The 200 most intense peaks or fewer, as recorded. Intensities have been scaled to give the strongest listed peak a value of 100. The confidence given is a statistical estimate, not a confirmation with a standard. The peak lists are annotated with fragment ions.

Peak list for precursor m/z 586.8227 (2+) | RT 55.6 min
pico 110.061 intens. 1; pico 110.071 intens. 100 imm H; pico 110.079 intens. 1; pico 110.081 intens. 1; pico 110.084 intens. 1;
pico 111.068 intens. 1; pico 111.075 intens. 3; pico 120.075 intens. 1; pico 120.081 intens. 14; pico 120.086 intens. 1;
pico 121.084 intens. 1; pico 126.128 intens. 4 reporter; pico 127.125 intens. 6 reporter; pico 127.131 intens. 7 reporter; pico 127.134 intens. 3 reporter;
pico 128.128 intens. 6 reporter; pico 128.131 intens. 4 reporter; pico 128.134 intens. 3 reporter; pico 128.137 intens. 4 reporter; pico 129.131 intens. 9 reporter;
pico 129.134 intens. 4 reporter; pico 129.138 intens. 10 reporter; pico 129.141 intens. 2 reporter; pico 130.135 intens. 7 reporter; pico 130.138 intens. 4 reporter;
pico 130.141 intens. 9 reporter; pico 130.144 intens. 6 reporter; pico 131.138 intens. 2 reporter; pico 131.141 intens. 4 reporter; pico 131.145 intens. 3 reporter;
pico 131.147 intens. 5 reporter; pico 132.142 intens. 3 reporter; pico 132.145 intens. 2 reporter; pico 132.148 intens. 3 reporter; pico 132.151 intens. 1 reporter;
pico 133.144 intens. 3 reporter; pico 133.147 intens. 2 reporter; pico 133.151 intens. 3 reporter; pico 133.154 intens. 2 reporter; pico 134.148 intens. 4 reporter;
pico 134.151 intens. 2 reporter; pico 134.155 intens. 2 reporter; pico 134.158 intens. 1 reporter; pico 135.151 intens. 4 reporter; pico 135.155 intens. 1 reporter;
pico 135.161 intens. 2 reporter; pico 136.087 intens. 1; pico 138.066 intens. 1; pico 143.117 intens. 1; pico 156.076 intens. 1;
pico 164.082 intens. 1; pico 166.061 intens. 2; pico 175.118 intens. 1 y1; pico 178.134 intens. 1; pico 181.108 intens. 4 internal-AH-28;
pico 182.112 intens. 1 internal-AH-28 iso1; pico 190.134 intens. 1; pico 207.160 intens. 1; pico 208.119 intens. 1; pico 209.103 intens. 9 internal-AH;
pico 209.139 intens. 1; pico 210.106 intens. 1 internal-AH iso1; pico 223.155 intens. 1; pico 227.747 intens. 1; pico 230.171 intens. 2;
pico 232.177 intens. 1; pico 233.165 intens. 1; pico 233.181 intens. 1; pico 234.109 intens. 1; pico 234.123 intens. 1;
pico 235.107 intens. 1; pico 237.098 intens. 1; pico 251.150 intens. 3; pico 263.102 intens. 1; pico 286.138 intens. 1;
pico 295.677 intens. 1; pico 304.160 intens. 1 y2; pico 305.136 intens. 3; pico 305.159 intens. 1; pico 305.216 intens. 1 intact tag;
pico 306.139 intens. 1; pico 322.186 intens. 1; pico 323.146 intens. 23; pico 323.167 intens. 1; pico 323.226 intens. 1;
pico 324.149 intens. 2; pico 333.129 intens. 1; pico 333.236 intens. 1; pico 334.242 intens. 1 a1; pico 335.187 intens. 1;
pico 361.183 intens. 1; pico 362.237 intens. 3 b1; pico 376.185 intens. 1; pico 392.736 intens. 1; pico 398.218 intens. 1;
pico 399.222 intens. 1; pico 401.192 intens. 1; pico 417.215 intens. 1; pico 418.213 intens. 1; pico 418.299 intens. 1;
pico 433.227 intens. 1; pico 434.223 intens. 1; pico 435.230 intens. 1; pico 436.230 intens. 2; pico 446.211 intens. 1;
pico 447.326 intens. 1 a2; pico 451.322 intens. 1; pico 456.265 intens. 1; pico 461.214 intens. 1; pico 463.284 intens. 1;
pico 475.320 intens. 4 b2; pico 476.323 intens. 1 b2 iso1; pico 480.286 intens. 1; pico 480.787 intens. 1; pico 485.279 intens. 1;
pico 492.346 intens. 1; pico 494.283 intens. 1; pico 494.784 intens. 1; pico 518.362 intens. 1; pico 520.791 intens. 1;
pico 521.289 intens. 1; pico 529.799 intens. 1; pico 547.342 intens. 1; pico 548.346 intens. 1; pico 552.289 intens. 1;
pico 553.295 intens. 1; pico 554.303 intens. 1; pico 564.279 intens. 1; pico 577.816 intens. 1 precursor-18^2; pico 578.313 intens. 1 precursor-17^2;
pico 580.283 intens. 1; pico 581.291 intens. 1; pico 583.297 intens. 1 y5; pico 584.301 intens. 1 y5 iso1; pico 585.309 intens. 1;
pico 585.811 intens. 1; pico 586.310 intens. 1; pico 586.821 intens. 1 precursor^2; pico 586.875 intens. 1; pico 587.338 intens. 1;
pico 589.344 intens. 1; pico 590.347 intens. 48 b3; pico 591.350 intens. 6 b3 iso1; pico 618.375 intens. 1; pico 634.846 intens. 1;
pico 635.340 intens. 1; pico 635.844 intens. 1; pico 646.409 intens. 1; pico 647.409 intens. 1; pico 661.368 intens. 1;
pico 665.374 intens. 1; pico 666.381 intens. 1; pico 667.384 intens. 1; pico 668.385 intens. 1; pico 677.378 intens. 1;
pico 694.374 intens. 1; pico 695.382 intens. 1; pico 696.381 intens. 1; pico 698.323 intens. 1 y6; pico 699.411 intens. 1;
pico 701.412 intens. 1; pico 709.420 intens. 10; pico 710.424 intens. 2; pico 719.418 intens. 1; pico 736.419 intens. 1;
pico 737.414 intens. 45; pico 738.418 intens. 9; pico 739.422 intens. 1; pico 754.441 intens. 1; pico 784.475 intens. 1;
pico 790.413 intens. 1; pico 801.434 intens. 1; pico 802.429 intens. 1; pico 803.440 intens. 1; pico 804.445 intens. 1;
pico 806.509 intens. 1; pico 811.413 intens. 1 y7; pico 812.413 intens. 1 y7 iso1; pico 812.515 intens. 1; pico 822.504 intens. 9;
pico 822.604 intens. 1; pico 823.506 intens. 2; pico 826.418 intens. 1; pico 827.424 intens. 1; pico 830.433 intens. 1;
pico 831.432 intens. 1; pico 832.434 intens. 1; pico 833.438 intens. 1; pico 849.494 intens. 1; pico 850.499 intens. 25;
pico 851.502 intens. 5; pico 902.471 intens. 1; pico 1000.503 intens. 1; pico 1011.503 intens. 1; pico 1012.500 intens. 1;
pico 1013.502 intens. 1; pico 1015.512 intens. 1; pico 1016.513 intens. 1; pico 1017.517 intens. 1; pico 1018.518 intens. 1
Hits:
  (tmtpro)-GLDAAHER, probability 65%

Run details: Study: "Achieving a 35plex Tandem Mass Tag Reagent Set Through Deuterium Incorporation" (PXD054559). The sample was sourced from Homo sapiens. Recorded for this sample: material: cells. Cleavage enzyme: trypsin. These are HCD spectra.